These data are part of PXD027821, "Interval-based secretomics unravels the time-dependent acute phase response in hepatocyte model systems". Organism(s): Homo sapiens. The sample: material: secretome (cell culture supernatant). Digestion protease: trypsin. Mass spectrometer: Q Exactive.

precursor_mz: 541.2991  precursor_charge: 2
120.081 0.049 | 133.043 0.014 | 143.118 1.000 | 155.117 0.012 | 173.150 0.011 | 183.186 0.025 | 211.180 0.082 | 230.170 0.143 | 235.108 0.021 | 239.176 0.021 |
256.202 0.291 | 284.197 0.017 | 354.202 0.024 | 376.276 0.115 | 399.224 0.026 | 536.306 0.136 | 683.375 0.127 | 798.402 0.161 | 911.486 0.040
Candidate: IGLDFC(+57.02)K(+229.16) 99%
Modified residues: carbamidomethylation on C6 and a TMT 6/10/11-plex tag on K7 | Elemental formula: C46[13C]4H81N10[15N]O13S | Theoretical neutral mass: 1080.5841 Da | Bonds covered: 5 of 6 | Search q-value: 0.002 | Observed mass: 1080.584 Da
Ions assigned: 120.081 is imm. F | 133.043 is imm. C(cam) | 143.118 is a2 | 230.170 is intact tag | 256.202 is a3 | 284.197 is b3 | 376.276 is y1 | 399.224 is b4 | 536.306 is y2 | 683.375 is y3 | 798.402 is y4 | 911.486 is y5